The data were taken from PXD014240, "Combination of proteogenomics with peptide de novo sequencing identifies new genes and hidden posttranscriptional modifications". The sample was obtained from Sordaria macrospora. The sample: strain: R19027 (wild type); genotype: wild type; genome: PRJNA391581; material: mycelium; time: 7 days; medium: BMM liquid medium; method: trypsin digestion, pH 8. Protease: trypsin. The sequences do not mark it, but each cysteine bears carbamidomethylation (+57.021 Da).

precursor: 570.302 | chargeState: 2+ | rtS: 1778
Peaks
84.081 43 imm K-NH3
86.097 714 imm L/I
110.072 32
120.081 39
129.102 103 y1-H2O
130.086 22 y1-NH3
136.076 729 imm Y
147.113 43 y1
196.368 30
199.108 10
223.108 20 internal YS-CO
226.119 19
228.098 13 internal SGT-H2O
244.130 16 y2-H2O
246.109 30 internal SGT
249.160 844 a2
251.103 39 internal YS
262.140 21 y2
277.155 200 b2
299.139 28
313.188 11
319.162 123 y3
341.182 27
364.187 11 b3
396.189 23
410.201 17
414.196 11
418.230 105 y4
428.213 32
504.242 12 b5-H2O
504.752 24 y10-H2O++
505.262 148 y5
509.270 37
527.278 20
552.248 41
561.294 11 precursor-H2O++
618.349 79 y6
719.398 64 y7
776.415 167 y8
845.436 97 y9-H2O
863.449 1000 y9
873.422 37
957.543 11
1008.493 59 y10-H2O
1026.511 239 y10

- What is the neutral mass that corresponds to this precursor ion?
  It is 1138.589 Da, since (m/z − 1.00728) × 2 gives that value.

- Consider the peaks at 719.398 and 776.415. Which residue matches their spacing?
  Taking the difference yields 57.017, in agreement with glycine (G), residue mass 57.021.

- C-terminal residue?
  It is lysine (K).

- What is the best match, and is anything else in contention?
  IYSGTLSVGDK
Assignment confidence: 99%

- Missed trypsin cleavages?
  No site was missed.